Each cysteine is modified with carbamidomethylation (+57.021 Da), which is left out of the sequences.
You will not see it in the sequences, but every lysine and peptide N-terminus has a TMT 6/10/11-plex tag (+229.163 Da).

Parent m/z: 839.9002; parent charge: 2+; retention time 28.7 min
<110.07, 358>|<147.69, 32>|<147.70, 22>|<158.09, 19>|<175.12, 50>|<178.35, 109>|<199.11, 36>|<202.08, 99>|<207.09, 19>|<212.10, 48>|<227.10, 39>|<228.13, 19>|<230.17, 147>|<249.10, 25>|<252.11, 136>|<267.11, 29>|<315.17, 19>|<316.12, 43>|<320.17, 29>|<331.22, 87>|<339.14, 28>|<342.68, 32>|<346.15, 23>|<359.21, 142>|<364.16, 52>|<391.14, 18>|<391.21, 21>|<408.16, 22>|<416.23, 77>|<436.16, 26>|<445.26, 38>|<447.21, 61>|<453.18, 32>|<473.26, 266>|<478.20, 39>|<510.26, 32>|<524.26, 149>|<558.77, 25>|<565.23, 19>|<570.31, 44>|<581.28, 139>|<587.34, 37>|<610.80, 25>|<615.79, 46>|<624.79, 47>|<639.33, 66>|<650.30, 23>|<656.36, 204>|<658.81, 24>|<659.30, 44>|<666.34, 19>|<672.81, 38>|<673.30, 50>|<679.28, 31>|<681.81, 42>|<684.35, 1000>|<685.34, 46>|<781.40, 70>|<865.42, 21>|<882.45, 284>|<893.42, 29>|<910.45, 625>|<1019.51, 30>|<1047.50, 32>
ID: EGGPNPEHNSNLAN (99%)
Modified residues: only the fixed ones | Chemical formula: C66[13C]4H108N21[15N]O26 | Calculated mass: 1677.7910 Da | Precursor mass error: -3.0 ppm | Explained intensity: 85% | Backbone bonds with an ion: 11 of 13 | From protein: Translational activator of cytochrome c oxidase 1 (TACO1, Q9BSH4) | Residues: 94-107 | Peptide ends: one end was not made by the enzyme | Order not shown by the fragments: L12-N14
Assignments:
<110.07, 358> = imm H|<147.69, 32> = ?|<147.70, 22> = ?|<158.09, 19> = ?|<175.12, 50> = ?|<178.35, 109> = ?|<199.11, 36> = int. PE-28|<202.08, 99> = int. NS|<207.09, 19> = ?|<212.10, 48> = int. PN|<227.10, 39> = int. PE|<228.13, 19> = int. NL|<230.17, 147> = cleaved tag|<249.10, 25> = int. EH-18|<252.11, 136> = int. HN|<267.11, 29> = int. EH|<315.17, 19> = int. SNL|<316.12, 43> = int. NSN|<320.17, 29> = ?|<331.22, 87> = a1|<339.14, 28> = int. HNS|<342.68, 32> = ?|<346.15, 23> = int. PEH-18|<359.21, 142> = b1|<364.16, 52> = int. PEH|<391.14, 18> = ?|<391.21, 21> = ?|<408.16, 22> = ?|<416.23, 77> = b2|<436.16, 26> = ?|<445.26, 38> = a3|<447.21, 61> = ?|<453.18, 32> = int. HNSN|<473.26, 266> = b3|<478.20, 39> = int. NPEH|<510.26, 32> = ?|<524.26, 149> = b8(2+)|<558.77, 25> = ?|<565.23, 19> = int. PEHNS|<570.31, 44> = b4|<581.28, 139> = b9(2+)|<587.34, 37> = ?|<610.80, 25> = ?|<615.79, 46> = b10-18(2+)|<624.79, 47> = b10(2+)|<639.33, 66> = ?|<650.30, 23> = ?|<656.36, 204> = a5|<658.81, 24> = ?|<659.30, 44> = ?|<666.34, 19> = b5-18|<672.81, 38> = b11-18(2+)|<673.30, 50> = b11-17(2+)|<679.28, 31> = int. PEHNSN|<681.81, 42> = b11(2+)|<684.35, 1000> = b5|<685.34, 46> = ?|<781.40, 70> = b6|<865.42, 21> = ?|<882.45, 284> = a7|<893.42, 29> = b7-17|<910.45, 625> = b7|<1019.51, 30> = a8|<1047.50, 32> = b8

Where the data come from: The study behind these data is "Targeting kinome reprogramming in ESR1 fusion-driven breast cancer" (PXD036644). Organisms in this study: Homo sapiens and Mus musculus. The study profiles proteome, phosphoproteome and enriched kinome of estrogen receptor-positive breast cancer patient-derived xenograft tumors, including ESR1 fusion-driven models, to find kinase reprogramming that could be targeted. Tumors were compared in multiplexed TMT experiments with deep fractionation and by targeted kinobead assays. The sample: material: patient-derived xenograft tumor; clinical group: ER-positive breast cancer; fraction: 04. The digest was prepared with trypsin. Acquisition details: instrument LTQ Orbitrap, fragmentation HCD.